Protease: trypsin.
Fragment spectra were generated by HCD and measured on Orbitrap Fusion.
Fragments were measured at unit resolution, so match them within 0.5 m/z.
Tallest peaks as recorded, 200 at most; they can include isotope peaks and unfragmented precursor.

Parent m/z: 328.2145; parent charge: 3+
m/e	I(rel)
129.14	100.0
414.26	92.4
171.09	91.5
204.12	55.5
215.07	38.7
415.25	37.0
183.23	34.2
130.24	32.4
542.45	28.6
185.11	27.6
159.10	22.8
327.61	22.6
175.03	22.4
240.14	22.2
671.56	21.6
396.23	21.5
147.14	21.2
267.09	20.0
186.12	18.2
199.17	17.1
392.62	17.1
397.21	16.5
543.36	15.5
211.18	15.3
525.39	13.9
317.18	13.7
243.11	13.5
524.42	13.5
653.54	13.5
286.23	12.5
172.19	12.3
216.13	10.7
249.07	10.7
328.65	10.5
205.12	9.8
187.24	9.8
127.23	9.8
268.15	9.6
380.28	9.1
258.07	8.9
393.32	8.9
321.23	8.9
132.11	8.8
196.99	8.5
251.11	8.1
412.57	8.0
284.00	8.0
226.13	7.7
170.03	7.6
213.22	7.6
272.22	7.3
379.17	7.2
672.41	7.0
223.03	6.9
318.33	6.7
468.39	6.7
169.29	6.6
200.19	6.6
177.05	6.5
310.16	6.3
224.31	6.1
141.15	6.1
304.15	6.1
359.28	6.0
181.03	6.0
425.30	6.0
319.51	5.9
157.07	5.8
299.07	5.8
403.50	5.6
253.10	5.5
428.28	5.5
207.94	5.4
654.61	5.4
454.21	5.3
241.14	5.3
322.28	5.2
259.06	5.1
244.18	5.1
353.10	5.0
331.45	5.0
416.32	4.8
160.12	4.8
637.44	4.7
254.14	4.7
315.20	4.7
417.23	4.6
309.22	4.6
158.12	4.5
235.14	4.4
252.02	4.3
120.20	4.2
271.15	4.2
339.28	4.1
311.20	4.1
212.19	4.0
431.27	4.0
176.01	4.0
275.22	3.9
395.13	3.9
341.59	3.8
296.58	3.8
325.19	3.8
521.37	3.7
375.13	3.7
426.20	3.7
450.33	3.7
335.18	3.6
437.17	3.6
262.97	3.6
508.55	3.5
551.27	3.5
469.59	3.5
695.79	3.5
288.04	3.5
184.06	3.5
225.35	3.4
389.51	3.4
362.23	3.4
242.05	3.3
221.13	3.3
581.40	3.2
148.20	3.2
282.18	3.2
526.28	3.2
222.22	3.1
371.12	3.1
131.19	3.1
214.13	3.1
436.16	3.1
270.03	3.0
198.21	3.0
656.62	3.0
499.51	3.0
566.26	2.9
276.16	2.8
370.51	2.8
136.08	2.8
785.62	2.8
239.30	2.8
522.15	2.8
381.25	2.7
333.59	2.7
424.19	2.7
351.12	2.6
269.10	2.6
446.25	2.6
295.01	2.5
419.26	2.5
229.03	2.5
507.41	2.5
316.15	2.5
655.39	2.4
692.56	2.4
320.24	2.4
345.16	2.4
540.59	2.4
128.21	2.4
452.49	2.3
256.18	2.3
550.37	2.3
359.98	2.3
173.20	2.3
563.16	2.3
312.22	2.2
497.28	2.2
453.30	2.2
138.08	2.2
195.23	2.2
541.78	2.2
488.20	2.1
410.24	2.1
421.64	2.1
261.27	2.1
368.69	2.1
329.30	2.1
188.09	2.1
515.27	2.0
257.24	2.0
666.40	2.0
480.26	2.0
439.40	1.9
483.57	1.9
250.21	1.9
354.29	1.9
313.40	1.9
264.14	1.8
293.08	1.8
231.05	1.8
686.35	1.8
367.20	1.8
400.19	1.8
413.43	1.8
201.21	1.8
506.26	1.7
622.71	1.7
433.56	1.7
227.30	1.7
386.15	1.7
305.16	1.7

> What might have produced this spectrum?
VVLEKPIGK
Posterior probability: 99%
Runners-up: nothing close

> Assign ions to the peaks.
147.14  y1 +K
204.12  y2 +G
317.18  y3 +I
159.10  y3++
414.26  y4 +P
542.45  y5 +K
671.56  y6 +E
199.17  b2 +VV
666.40  b6
129.14  y1-H2O
525.39  y5-NH3
171.09  a2
526.28  y5-NH3 13C
672.41  y6 13C

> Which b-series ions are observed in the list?
b2 and b6.

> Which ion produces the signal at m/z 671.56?
Peak at m/z 671.56, assigned y6: the last 6 residues (EKPIGK), charge 1+.

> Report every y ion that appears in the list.
y1, y2, y3, y4, y5 and y6.

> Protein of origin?
Glucose-6-phosphate 1-dehydrogenase (zwf, A0AAX3WGV1), residues 145 to 153.